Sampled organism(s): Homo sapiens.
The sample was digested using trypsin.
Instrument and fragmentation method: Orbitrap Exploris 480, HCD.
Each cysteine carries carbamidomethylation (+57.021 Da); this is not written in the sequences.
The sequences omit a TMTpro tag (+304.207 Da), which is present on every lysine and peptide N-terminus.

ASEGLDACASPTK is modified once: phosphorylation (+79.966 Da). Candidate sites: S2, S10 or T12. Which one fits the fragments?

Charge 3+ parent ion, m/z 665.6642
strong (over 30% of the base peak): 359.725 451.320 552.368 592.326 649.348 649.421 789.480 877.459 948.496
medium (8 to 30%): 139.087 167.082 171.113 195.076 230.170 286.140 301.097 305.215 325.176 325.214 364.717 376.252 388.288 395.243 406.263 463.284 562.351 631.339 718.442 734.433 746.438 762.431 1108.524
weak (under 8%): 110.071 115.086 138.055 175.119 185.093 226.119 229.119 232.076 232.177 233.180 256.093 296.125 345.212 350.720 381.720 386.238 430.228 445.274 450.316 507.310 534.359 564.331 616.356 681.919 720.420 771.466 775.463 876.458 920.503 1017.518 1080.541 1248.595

y3++ at 325.214, y2 at 552.368 and y3 at 649.421 can be explained by S10 but not by T12. b3 at 592.326, b4 at 649.348 and b6 at 877.459 can be explained by S10 but not by S2. The site is S10, that is, ASEGLDACAS[Phospho]PTK.

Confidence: confident
Peaks accounted for:
int(GL) 171.113
int(LD) 229.119
int(AC) 232.076
int(GLD) 286.140
intact tag 305.215
y3++ 325.214
y4-H3PO4++ 359.725
b1 376.252
y5-H3PO4++ 395.243
b2-H2O 445.274
y1 451.320
b2 463.284
y2-H2O 534.359
y2 552.368
a3 564.331
b3 592.326
b4-H2O 631.339
b4 649.348
y3 649.421
y4-H3PO4 718.442
a5 734.433
b5 762.431
y5-H3PO4 789.480
b6 877.459
a7 920.503
b7 948.496
b8 1108.524
b10-H3PO4 1248.595